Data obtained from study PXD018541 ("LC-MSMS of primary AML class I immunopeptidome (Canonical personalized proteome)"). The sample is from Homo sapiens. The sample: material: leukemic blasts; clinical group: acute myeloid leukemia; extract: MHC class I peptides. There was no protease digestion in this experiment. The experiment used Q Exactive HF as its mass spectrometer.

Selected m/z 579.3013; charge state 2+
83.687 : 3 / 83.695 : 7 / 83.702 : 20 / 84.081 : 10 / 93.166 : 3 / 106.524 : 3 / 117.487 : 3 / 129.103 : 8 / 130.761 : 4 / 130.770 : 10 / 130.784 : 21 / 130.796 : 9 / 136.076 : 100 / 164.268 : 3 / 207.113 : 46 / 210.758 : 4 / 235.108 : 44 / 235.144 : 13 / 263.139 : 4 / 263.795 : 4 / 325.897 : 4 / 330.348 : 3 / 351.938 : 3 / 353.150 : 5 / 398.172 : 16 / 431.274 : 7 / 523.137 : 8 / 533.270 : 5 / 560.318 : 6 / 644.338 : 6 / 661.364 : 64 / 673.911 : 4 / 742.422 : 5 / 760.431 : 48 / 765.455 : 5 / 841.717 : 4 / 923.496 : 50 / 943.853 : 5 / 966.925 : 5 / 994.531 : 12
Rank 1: YAYVTERQK, probability 99%
PTMs: none
Elemental formula: C52H80N14O16
Monoisotopic mass: 1156.5877 Da
Intensity explained: 76%
Cleavages seen: 6 of 8
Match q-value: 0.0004
Species: Homo sapiens
Identified fragments:
m/z 84.08: Imm-K-NH3
m/z 129.10: y1-H2O
m/z 136.08: Imm-Y
m/z 207.11: a2
m/z 235.11: b2
m/z 235.14: int YV-CO
m/z 263.14: int YV
m/z 398.17: b3
m/z 431.27: y3
m/z 560.32: y4
m/z 644.34: y5-NH3
m/z 661.36: y5
m/z 742.42: y6-H2O
m/z 760.43: y6
m/z 923.50: y7
m/z 994.53: y8